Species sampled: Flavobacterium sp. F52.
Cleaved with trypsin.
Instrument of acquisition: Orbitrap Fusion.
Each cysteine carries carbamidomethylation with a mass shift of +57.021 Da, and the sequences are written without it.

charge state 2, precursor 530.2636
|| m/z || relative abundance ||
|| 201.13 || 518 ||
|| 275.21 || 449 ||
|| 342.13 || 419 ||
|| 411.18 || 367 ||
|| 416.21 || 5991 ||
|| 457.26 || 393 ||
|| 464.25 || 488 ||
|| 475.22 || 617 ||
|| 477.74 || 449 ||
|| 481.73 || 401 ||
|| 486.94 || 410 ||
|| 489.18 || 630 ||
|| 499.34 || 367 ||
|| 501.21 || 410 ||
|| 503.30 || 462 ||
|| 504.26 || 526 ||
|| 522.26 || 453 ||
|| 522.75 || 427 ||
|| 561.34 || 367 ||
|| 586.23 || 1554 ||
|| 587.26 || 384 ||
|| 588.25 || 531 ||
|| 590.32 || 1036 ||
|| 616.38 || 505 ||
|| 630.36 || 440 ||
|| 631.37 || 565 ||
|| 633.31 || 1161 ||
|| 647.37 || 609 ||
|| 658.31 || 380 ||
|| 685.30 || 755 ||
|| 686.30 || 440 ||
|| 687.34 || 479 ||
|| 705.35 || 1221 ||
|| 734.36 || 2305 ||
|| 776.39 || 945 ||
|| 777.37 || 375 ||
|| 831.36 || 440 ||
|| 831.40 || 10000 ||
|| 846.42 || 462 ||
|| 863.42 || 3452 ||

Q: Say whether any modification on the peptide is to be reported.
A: The answer is no.

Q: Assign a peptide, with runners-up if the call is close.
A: {"VEPTEEEVK": "99%"}

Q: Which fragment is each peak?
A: y7(2+) 416.21 | int(TEEE) 489.18 | y4 504.26 | int(PTEEE) 586.23 | y5 633.31 | b6 685.30 | y6 734.36 | y7 831.40

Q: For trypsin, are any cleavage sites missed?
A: None.